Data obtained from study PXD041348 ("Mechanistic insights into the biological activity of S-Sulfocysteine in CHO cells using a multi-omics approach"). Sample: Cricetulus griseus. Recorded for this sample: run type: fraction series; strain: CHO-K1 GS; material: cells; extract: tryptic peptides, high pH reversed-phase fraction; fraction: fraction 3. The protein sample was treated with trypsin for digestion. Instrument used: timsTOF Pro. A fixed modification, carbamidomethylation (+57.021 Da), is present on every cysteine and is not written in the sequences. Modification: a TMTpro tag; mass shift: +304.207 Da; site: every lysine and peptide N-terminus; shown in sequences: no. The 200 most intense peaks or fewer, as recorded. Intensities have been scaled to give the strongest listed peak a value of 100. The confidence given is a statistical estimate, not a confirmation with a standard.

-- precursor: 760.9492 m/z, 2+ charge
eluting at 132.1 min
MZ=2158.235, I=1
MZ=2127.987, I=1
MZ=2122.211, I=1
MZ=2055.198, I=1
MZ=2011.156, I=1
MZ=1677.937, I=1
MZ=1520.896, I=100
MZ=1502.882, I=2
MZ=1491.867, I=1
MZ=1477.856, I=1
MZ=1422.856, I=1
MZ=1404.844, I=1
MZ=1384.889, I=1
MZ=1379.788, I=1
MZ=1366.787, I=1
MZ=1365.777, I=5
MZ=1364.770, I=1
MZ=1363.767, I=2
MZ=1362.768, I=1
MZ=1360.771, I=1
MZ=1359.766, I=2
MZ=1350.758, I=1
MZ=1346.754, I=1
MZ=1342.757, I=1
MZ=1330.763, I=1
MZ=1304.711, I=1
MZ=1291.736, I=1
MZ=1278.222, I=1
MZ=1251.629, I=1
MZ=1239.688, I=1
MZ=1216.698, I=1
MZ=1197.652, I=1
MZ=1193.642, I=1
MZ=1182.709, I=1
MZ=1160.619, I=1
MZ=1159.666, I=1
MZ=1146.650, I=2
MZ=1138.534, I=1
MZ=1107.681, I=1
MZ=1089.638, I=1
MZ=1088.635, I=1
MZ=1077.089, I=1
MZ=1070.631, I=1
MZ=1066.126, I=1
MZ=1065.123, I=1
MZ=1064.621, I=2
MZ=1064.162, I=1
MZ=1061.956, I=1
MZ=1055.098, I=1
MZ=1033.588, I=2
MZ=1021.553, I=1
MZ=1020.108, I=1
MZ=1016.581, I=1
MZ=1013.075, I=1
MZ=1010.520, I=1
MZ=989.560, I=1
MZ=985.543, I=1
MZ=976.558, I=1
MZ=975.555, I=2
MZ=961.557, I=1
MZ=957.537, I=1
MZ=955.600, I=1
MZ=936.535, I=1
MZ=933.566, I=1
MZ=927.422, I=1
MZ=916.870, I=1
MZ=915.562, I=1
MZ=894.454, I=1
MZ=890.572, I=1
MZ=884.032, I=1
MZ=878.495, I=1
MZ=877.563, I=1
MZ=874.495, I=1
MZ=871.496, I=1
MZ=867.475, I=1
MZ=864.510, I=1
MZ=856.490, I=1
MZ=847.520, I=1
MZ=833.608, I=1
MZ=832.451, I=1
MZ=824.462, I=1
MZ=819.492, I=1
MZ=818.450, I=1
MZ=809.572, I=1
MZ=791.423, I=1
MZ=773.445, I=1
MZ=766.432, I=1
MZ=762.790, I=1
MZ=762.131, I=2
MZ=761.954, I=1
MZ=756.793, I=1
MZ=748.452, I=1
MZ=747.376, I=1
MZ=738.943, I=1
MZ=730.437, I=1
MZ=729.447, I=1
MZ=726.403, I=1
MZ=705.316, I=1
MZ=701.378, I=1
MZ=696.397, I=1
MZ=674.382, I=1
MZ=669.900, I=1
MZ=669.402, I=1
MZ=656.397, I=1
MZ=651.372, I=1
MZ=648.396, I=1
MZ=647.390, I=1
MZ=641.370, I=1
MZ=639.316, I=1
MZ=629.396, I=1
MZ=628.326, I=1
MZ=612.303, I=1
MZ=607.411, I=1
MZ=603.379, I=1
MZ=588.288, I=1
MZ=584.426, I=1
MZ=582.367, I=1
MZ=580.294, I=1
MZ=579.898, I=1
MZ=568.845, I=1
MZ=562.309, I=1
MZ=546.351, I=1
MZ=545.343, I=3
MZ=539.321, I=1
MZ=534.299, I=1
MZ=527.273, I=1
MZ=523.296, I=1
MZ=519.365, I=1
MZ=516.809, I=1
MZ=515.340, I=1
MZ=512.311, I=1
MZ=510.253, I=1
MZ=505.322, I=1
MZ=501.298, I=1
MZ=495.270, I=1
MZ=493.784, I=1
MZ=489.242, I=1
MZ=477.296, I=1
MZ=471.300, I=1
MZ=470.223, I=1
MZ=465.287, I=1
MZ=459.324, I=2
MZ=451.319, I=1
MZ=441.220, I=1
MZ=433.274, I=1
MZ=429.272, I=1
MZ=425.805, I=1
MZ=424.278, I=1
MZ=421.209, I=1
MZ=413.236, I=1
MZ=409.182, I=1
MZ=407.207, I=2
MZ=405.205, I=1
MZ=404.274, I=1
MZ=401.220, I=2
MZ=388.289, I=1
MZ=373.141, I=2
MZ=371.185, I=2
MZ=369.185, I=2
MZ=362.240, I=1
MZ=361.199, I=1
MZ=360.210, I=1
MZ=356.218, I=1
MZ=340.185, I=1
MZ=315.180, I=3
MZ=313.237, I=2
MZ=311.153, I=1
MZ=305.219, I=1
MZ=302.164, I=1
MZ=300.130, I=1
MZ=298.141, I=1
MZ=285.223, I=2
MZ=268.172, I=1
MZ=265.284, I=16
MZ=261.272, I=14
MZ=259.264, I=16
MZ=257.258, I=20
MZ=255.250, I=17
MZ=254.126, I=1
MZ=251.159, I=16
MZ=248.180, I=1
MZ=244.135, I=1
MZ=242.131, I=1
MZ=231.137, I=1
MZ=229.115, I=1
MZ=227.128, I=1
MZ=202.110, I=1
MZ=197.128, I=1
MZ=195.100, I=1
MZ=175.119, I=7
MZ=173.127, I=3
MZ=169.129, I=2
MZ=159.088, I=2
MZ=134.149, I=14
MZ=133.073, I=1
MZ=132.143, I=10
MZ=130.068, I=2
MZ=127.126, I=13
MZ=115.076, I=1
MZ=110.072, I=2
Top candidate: GALTTVEGLISR [90%]
Elemental formula: C60[13C]7H118N16[15N]2O21
Mass error: -3.7 ppm
Matched intensity: 45%
Bond coverage: 9 of 11
Precursor neutral mass: 1519.884 Da
Order not fixed by the main ion series: L9-S11
Peak annotations: 175.119 = y1+ | 545.343 = y5+ | 674.382 = y6+ | 773.445 = y7+ | 874.495 = y8+ | 975.555 = y9+ | 1088.635 = y10+ | 1159.666 = y11+ | 362.240 = b1+ | 433.274 = b2+ | 748.452 = b5+ | 847.520 = b6+ | 1033.588 = b8+ | 471.300 = y4-NH3+ | 856.490 = y8-H2O+ | 957.537 = y9-H2O+ | 1070.631 = y10-H2O+ | 629.396 = b4-H2O+ | 730.437 = b5-H2O+ | 1520.896 = p+ | 127.126 = reporter | 132.143 = reporter | 134.149 = reporter | 546.351 = y5+ isotope | 976.558 = y9+ isotope | 1089.638 = y10+ isotope